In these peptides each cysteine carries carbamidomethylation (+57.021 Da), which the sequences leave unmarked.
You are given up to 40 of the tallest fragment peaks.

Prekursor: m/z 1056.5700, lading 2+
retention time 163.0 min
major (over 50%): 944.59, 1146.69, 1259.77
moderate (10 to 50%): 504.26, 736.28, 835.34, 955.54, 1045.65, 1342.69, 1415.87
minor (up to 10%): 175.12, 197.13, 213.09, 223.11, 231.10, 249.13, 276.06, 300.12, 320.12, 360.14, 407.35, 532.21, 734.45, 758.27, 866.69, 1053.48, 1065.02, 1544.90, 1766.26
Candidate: SYSETEGVLTTPLGLYIIR
Posterior probability: 90%
Other candidates: nothing close
Mass error: +4.9 ppm
Bonds covered: 8 of 18
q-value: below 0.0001
Labelled peaks: 175.12 [y1], 213.09 [int ET-H2O], 223.11 [a2], 231.10 [int ET], 320.12 [b3-H2O], 734.45 [y6], 736.28 [b7-H2O], 835.34 [b8-H2O], 944.59 [y8], 1045.65 [y9], 1146.69 [y10], 1259.77 [y11], 1415.87 [y13], 1544.90 [y14]

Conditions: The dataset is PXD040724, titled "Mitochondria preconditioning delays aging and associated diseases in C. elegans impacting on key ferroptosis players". Sample origin: Caenorhabditis elegans. Sample details: material: whole worms; extract: tryptic digest of worm lysate. The protease here was trypsin. These spectra were measured on Q Exactive.